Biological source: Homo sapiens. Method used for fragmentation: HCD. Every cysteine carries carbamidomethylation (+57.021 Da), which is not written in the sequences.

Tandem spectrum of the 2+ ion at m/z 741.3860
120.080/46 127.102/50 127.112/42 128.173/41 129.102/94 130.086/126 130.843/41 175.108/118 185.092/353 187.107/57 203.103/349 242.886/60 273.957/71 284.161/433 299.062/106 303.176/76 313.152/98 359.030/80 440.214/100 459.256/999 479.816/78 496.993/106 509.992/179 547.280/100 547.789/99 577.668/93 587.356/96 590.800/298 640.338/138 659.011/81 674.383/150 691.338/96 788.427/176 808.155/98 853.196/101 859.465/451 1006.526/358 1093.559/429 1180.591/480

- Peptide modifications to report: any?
  No.

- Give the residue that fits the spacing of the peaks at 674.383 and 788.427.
  Difference 114.044, in line with asparagine (N) (residue mass 114.043).

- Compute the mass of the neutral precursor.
  From (m/z − 1.00728) × 2 we get 1480.757 Da.

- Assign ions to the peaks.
  y5 459.256, y6 +K 587.356, y7 +S 674.383, y8 +N 788.427, y9 +A 859.465, y10 +F 1006.526, y11 +S 1093.559, y11 2+ 547.280, y12 +S 1180.591, y12 2+ 590.800, y13 2+ +V 640.338, b2 +TT 203.103, y1-H2O 129.102, y1-NH3 130.086, b2-H2O 185.092, b3-H2O 284.161, a2 175.108, int(VS) 187.107, int(PGSA) 313.152, immonium F 120.080

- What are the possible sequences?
  TTVSSFANSKPGSAK
Match probability: 0.99

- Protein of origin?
  Cullin-4B (CUL4B, Q13620), residues 181 to 195.

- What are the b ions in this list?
  b2.

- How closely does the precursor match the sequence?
  Error in ppm: +3.6 (calculated m/z 741.3834).

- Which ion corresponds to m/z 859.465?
  m/z 859.465 is assigned as y9, that is, the last 9 residues (ANSKPGSAK), charge 1+.